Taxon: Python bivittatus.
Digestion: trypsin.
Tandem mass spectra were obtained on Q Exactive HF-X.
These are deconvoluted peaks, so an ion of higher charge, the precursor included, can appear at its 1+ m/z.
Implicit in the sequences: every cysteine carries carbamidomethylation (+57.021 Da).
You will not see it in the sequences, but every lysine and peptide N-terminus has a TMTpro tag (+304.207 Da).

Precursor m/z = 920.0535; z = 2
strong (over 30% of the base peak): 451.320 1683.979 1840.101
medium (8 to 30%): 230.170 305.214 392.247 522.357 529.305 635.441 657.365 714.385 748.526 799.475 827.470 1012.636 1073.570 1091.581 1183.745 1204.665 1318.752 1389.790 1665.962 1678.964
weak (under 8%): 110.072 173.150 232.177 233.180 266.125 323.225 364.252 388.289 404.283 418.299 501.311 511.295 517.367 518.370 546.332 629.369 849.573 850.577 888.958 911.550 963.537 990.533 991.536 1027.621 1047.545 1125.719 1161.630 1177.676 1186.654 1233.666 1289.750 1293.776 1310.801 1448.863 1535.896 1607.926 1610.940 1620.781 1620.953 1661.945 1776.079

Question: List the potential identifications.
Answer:
1. SHQGIYTLLAK [99%]

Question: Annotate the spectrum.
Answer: imm. H (110.072), internal HQ (266.125), tag ion (305.214), a1+ (364.252), b1+ (392.247), y1+ (451.320), a2+ (501.311), b2-H2O+ (511.295), y2+ (522.357), b2+ (529.305), a3+ (629.369), y3+ (635.441), b3+ (657.365), b4+ (714.385), y4+ (748.526), a5+ (799.475), b5+ (827.470), y5+ (849.573), b6+ (990.533), y6+ (1012.636), b7-H2O+ (1073.570), b7+ (1091.581), y7+ (1125.719), b8-H2O+ (1186.654), b8+ (1204.665), y9-NH3+ (1293.776), y9+ (1310.801)

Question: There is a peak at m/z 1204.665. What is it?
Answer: The signal at m/z 1204.665 is annotated b8+: the first 8 residues (SHQGIYTL), charge 1+.

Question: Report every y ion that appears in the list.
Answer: y1, y2, y3, y4, y5, y6, y7 and y9.

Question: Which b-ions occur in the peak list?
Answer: b1, b2, b3, b4, b5, b6, b7 and b8.